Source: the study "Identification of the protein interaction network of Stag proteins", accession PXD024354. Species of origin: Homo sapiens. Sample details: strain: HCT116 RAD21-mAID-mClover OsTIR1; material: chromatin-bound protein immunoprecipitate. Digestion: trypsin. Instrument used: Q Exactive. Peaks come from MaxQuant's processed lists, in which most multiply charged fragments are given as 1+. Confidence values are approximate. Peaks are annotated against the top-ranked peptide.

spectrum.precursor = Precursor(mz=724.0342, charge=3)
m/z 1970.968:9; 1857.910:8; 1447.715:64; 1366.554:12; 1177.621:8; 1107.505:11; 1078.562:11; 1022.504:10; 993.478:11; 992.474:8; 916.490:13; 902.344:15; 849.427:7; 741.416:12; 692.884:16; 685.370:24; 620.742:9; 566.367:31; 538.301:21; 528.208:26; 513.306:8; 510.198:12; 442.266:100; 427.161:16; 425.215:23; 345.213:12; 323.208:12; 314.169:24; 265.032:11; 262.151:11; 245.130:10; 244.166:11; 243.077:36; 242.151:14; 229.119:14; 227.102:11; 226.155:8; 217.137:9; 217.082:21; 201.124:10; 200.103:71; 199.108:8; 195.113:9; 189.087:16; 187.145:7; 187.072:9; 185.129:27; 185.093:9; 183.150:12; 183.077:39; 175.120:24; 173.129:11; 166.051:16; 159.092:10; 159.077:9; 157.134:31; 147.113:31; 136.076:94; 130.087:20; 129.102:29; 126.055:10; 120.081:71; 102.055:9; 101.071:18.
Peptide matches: unidentified
Precursor neutral mass: 2169.081 Da